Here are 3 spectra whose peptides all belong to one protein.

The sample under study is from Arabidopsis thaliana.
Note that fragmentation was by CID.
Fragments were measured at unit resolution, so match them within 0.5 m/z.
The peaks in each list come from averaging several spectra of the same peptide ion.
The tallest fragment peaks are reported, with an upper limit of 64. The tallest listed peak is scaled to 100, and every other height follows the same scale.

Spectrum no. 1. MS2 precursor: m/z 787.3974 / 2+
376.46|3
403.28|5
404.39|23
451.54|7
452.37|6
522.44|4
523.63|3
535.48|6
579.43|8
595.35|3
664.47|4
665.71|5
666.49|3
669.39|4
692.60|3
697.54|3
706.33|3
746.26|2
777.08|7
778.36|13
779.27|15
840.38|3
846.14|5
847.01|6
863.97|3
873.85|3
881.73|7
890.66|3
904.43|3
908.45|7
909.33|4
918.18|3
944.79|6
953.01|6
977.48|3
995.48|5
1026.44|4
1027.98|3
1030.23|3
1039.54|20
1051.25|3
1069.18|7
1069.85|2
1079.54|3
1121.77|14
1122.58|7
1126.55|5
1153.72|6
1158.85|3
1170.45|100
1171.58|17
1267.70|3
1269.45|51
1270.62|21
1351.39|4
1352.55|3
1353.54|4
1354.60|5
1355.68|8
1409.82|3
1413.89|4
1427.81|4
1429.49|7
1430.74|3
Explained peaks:
579.43,y_4
908.45,y_7 +ESL
1039.54,y_8 +M
1170.45,y_9 +M
404.39,b_1 +(itraq8)-V
535.48,b_2 +M
995.48,b_6
1126.55,b_7 +M
977.48,b_6-H2O
376.46,a_1
778.36,precursor-H2O^2+
909.33,y_7 M+1
1171.58,y_9 M+1
Top candidate: (itraq8)-VMMESLMC(cam)LR
P(correct): 99%

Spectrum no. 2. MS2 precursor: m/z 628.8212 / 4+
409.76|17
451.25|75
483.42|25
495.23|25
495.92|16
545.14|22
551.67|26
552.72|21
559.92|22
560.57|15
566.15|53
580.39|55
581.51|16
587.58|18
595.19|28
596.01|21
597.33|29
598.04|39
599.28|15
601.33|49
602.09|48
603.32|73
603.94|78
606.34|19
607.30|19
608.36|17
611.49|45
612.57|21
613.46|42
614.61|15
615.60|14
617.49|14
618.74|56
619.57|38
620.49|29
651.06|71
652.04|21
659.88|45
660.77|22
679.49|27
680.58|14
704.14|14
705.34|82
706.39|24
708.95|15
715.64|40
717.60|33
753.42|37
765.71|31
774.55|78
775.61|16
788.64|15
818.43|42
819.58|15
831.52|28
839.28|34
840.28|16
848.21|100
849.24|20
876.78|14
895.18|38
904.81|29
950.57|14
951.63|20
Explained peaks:
451.25,y_1 +K(itraq8)
611.49,y_2 +C(cam)
659.88,y_8^2+
717.60,y_9^2+ +D
774.55,y_10^2+ +N
848.21,y_11^2+ +M(ox)
606.34,b_3 +(itraq8)-EDG
705.34,b_4 +V
818.43,b_5 +I
598.04,b_8^2+ +M(ox)ND
895.18,b_13^2+
951.63,b_14^2+ +L
612.57,y_2 M+1
706.39,b_4 M+1
819.58,b_5 M+1
Top candidate: (itraq8)-EDGVIM(ox)NDETVHQLC(cam)K(itraq8)
P(correct): 99%

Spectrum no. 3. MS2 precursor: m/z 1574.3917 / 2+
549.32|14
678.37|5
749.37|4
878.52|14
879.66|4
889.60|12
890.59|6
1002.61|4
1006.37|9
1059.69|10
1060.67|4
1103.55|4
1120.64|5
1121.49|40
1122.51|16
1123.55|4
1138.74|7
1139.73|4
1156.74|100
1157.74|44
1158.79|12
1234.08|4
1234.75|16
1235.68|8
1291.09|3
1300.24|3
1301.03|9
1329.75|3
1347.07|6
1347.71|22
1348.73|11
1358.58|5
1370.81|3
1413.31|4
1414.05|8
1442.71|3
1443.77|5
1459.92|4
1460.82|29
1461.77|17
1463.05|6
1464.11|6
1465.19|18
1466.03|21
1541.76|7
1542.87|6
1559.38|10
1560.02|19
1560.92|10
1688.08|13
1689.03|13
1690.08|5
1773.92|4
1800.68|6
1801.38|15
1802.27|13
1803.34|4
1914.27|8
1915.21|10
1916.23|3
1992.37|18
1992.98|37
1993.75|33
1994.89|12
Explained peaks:
889.60,y_7
1002.61,y_8 +L
1059.69,y_9 +G
1156.74,y_10 +P
1688.08,y_12 +VK(itraq8)
1801.38,y_13 +L
1914.27,y_14 +L
1300.24,y_21^2+
549.32,b_2 +(itraq8)-ED
678.37,b_3 +E
749.37,b_4 +A
878.52,b_5 +E
1121.49,b_8 +GAD
1234.75,b_9 +I
1347.71,b_10 +L
1460.82,b_11 +L
1560.02,b_12 +V
1992.37,b_13 +K(itraq8)
1138.74,y_10-H2O
1103.55,b_8-H2O
1329.75,b_10-H2O
1442.71,b_11-H2O
1443.77,b_11-NH3
1541.76,b_12-H2O
879.66,b_5 M+1
890.59,y_7 M+1
1060.67,y_9 M+1
1122.51,b_8 M+1
1157.74,y_10 M+1
1235.68,b_9 M+1
1348.73,b_10 M+1
1461.77,b_11 M+1
1560.92,b_12 M+1
1689.03,y_12 M+1
1802.27,y_13 M+1
1915.21,y_14 M+1
Top candidate: (itraq8)-EDEAEGADILLVK(itraq8)PGLPYLDIIR
P(correct): 99%

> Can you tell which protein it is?
Delta-aminolevulinic acid dehydratase 1, chloroplastic (HEMB1, Q9SFH9).

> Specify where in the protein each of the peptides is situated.
EDGVIMNDETVHQLCK (237-252), EDEAEGADILLVKPGLPYLDIIR (339-361), VMMESLMCLR (397-406).

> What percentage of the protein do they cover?
Residue count: 49 covered of 430 total (11%).